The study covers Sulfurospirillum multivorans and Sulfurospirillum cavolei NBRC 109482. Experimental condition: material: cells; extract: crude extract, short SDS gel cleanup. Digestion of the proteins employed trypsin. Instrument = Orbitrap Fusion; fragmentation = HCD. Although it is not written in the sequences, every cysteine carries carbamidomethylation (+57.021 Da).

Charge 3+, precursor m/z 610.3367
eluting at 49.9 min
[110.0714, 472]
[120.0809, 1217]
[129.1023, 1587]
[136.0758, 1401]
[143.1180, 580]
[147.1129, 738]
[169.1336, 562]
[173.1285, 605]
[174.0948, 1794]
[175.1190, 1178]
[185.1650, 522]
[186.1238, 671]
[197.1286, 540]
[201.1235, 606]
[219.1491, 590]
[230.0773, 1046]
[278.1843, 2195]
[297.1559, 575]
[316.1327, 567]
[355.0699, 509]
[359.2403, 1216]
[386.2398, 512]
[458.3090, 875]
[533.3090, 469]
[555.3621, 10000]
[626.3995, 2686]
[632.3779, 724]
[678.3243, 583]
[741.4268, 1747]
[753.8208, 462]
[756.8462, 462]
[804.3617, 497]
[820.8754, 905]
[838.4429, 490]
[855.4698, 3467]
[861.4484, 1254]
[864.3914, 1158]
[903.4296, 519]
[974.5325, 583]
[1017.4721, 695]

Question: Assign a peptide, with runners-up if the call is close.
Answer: GKTVFVGDGINDAPVLAR
Match confidence: 0.99

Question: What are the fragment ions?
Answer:
m/z 120.08: Imm-F
m/z 169.13: internal-PV-CO
m/z 173.13: internal-TV-CO
m/z 175.12: y1
m/z 186.12: b2
m/z 197.13: internal-PV
m/z 201.12: internal-TV
m/z 230.08: internal-ND
m/z 278.18: y5++
m/z 359.24: y3
m/z 386.24: b4
m/z 458.31: y4
m/z 533.31: b5
m/z 555.36: y5
m/z 626.40: y6
m/z 632.38: b6
m/z 741.43: y7
m/z 838.44: y8-NH3
m/z 855.47: y8
m/z 861.45: b9
m/z 974.53: b10

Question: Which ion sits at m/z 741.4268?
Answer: Peak at m/z 741.4268, assigned y7: the last 7 residues (DAPVLAR), charge 1+.

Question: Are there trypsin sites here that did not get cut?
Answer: 1 skipped, after K2.